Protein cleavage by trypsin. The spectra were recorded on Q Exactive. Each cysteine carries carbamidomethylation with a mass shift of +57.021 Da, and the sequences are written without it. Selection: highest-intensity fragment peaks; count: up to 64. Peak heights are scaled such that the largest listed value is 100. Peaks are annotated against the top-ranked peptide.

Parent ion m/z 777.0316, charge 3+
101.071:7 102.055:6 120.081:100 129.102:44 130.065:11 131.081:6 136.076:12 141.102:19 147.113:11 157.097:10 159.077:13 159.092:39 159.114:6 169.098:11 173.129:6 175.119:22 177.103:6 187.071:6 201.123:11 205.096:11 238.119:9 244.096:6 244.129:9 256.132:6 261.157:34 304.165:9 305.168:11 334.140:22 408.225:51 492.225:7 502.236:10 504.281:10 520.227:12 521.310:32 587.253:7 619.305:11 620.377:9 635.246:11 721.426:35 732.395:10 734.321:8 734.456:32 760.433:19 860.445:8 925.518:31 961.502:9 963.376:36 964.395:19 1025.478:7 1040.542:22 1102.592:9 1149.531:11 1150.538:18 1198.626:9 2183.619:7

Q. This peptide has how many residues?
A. 21 residues.

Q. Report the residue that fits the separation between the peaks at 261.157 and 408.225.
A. Peak-to-peak difference 147.068; matches phenylalanine (F), residue mass 147.068.

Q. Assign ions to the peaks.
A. y1 +K at 147.113 | y2 +N at 261.157 | y2 2+ at 131.081 | y3 +F at 408.225 | y4 +I at 521.310 | y5 +V at 620.377 | y6 +T at 721.426 | y8 +GF at 925.518 | y9 +D at 1040.542 | y11 +SA at 1198.626 | b2 +FG at 205.096 | b3 +E at 334.140 | b4 +W at 520.227 | b5 +D at 635.246 | b6 +V at 734.321 | b8 +ND at 963.376 | y1-H2O at 129.102 | y2-NH3 at 244.129 | y4-NH3 at 504.281 | a2 at 177.103 | a4 at 492.225 | internal PA-CO at 141.102 | internal AS at 159.077 | internal PA at 169.098 | internal TV-CO at 173.129 | internal GE at 187.071 | internal TV at 201.123 | internal PAS-H2O at 238.119 | internal PAS at 256.132 | imm. E at 102.055 | imm. F at 120.081 | imm. W at 159.092

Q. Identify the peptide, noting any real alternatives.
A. FGEWDVNDPASADGFTVIFNK
Match probability: 0.99

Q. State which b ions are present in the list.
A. b2, b3, b4, b5, b6 and b8.

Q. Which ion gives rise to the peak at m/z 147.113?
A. The peak at m/z 147.113 comes from y1, that is, the last residue (K), charge 1+.

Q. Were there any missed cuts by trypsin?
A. None.